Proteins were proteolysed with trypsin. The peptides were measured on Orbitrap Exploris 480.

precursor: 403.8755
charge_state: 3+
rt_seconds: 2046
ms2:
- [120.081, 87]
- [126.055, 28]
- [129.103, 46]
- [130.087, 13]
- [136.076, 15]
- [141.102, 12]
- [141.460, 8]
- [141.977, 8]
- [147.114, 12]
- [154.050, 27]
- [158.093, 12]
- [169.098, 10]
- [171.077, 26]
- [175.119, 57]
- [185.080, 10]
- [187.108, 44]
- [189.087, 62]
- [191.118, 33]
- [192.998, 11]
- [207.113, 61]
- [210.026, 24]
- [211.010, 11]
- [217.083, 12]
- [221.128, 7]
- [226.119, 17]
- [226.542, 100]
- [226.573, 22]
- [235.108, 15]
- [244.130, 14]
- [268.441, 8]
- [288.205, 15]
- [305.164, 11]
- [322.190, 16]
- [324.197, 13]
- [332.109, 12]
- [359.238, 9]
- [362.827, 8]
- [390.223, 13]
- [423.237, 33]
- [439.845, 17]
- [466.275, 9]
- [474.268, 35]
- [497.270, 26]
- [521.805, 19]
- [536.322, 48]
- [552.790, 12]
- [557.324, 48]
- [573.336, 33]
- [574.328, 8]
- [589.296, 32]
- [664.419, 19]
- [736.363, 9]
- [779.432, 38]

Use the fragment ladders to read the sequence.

A precursor at m/z 403.8755 with charge 3+ means a neutral mass of 1208.605 Da.

The y-ion series, read from the C-terminus, with a start of 19.018 (water plus a proton):
y1 175.119: +156.101 = R
y2 322.190: +147.071 = F
y3 423.237: +101.047 = T
y4 536.322: +113.085 = L/I
y5 664.419: +128.097 = K
y6 779.432: +115.013 = D
From the last y ion to the whole peptide (MH+): 430.18 = an unread stretch

Take a proton (1.007) as the start and read the b series from the N-terminus:
b2 217.083: +216.076 = tentatively D + T, or E + S, order unknown
b3 332.109: +115.026 = D

From b 332.109, y 779.432 and the neutral mass: 99.08 = V

These singly charged ions give only part of the sequence: [216.076 Da]DVDKLTFR. Leu and Ile weigh the same, so both are written L.

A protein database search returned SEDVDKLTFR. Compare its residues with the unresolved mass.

216.076 = SE (calculated 216.075)
Peptide mass: 1208.604 Da (calculated).

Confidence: 0.99
Peak labels: 120.081 [imm F], 158.093 [y1-NH3], 175.119 [y1], 189.087 [a2], 217.083 [b2], 305.164 [y2-NH3], 322.190 [y2], 324.197 [y5-NH3^2], 332.109 [b3], 390.223 [y6^2], 423.237 [y3], 497.270 [y8^2], 536.322 [y4], 552.790 [y9-H2O^2], 664.419 [y5], 779.432 [y6]